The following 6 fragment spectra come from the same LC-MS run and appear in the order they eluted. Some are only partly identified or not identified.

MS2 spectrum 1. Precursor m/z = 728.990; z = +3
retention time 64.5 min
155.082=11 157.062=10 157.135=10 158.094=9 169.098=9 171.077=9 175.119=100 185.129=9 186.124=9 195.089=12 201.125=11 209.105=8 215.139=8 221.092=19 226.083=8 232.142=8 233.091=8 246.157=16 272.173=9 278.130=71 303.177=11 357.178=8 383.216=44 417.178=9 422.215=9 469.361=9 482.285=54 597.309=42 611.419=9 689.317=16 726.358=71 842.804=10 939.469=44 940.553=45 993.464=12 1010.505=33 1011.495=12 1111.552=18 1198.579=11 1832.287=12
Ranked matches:
* YGFSN(+0.98)DGASSSTANVEDVHAR (medium, 80%)
* YGFSNDGASSSTANVEDVHAR selected as M+1 (very low, 20%)
Deamidation and a 13C precursor both add about 1 Da.
Protein: 17S U2 SnRNP complex component HTATSF1 (HTATSF1, O43719)
Species: Homo sapiens
Peak annotations for the leading candidate: {"y(1)": 175.119, "y(6)": 726.358, "y(4)": 482.285, "y(8)": 939.469, "y(3)": 383.216, "y(5)": 597.309, "y(9)": 1010.505, "b(2)": 221.092, "y(10)": 1111.552, "y(2)": 246.157, "y(11)": 1198.579, "y(1)-NH3": 158.094, "internal HA": 209.105}

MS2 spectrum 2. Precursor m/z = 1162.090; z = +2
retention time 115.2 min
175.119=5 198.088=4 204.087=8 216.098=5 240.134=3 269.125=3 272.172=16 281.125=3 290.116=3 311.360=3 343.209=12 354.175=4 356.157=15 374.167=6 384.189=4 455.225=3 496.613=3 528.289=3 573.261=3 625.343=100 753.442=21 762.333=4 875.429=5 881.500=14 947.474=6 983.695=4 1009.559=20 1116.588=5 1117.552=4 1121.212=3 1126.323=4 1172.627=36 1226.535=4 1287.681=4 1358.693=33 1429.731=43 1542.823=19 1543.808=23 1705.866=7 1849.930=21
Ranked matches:
* (+42.01)-SQSVSSYLAWYQQKPGQAPR (fairly high, 90%)
Mods: acetylation on the N-terminus
Chemical formula: C104H155N29O32
Theoretical neutral mass: 2322.1393 Da
Matched intensity: 70%
Peak annotations: {"y(6)": 625.343, "y(12)": 1429.731, "y(10)": 1172.627, "y(11)": 1358.693, "y(7)": 753.442, "y(9)": 1009.559, "y(13)": 1542.823, "y(2)": 272.172, "y(8)": 881.500, "y(3)": 343.209, "y(14)": 1705.866, "y(1)": 175.119, "internal QS": 216.098, "internal QS-H2O": 198.088, "internal PGQA": 354.175, "y(5)": 528.289}

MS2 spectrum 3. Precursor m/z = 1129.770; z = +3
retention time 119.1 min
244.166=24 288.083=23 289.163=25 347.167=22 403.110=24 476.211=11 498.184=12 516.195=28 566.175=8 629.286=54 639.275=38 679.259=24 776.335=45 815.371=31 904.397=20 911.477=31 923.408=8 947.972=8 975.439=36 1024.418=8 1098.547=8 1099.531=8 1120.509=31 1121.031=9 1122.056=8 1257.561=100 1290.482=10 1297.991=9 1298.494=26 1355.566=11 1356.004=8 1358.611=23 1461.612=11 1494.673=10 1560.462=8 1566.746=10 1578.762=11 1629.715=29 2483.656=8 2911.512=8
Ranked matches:
* DGDYLC(+57.02)EDGC(+57.02)QNNC(+57.02)PAC(+57.02)TPGQAQHYEGDR (fairly high, 90%)
Mods: carbamidomethylation on C6, carbamidomethylation on C10, carbamidomethylation on C14 and carbamidomethylation on C17
Chemical formula: C133H195N43O54S4
Theoretical neutral mass: 3386.2717 Da
Matched intensity: 45%
Protein: IgGFc-binding protein (FCGBP, Q9Y6R7)
Species: Homo sapiens
Peak annotations: {"y(11)": 1257.561, "y(11)++": 629.286, "y(6)": 776.335, "y(5)": 639.275, "y(8)": 975.439, "y(12)": 1358.611, "b(3)": 288.083, "y(3)": 347.167, "y(7)": 904.397, "y(4)": 476.211}

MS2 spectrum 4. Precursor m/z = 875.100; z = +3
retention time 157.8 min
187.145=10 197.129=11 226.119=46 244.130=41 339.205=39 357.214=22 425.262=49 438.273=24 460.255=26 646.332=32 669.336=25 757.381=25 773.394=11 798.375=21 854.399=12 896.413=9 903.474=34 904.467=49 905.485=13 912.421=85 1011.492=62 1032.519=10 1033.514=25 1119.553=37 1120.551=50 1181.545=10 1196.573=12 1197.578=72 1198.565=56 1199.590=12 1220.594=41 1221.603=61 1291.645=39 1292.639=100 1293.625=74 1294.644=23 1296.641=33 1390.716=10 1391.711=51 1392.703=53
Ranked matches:
* LMYN(+0.98)TPRAATIVATSEGSLWGLDR (fairly high, 90%)
Mods: deamidation on N4
Chemical formula: C115H183N31O37S
Theoretical neutral mass: 2622.3112 Da
Matched intensity: 24%
Protein: cAMP-dependent protein kinase type II-alpha regulatory subunit (PRKAR2A, P13861)
Species: Homo sapiens
Peak annotations: {"y(11) iso1": 1221.603, "b(10)": 1120.551, "y(11)": 1220.594, "y(12)": 1291.645, "y(10)": 1119.553, "y(8)": 903.474, "y(5)": 646.332, "y(4)": 460.255, "y(9)": 1032.519, "y(13)": 1390.716}
Further peaks fit a co-eluting peptide: GIWHNDNKTFLVWVNEEDHLR, 3+, precursor 874.77. Ions: y(3) 425.262, y(5) 669.336, y(6) 798.375, y(7) 912.421, y(8) 1011.492, y(9) 1197.578, y(10) 1296.641

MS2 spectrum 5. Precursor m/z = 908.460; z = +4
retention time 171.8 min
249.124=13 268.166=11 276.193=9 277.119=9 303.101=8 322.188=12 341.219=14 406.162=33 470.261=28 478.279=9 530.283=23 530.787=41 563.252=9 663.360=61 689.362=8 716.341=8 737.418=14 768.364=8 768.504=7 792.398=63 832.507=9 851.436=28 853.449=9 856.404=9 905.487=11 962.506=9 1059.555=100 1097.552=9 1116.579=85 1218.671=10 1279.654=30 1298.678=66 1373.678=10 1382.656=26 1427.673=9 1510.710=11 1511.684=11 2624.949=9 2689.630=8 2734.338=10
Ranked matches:
* PVPNFPSKLQVEPAVDTSGVQC(+57.02)YGPGIEGQGVFR selected as M+1 (medium, 75%)
* PVPN(+0.98)FPSKLQVEPAVDTSGVQC(+57.02)YGPGIEGQGVFR (very low, 5%)
Deamidation and a 13C precursor both add about 1 Da.
Peak annotations for the leading candidate: {"y(10)": 1059.555, "y(11)": 1116.579, "y(7)": 792.398, "y(6)": 663.360, "y(10)++ iso1": 530.787, "y(12)": 1279.654, "b(16)-NH3++": 851.436, "internal LQVE": 470.261, "y(10)++": 530.283, "internal LQV": 341.219, "y(2)": 322.188, "y(8)": 905.487, "internal PAV": 268.166, "y(26)-NH3++": 1373.678, "y(4)": 478.279, "y(9)": 962.506}

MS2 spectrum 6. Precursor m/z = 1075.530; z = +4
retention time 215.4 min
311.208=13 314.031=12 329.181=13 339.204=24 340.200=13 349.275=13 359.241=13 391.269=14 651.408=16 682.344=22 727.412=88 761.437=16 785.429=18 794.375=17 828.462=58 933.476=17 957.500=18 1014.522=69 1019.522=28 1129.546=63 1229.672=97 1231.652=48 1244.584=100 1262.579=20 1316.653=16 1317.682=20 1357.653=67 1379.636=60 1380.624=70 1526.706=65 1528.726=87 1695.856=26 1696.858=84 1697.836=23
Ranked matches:
* YEC(+57.02)IVLVKQFRPPM(+15.99)GGYC(+57.02)IEFPAGLIDDGETPEAAALR (low, 60%)
Peak annotations: {"y(12)": 1244.584, "y(7)": 727.412, "y(10)": 1014.522, "y(13)": 1357.653, "y(11)": 1129.546, "y(8)": 828.462, "y(17)": 1695.856, "internal PAGL": 339.204, "y(9)": 957.500, "y(3)": 359.241}

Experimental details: The sample was sourced from Homo sapiens. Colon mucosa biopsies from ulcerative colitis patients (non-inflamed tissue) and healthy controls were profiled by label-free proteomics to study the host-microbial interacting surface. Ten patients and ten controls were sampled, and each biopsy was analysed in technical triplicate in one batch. Conditions of this sample: material: colon mucosa biopsy (sigmoid); clinical group: healthy control; method: nanoLC C18, Q Exactive Plus, positive DDA, label-free. Fragmentation | HCD.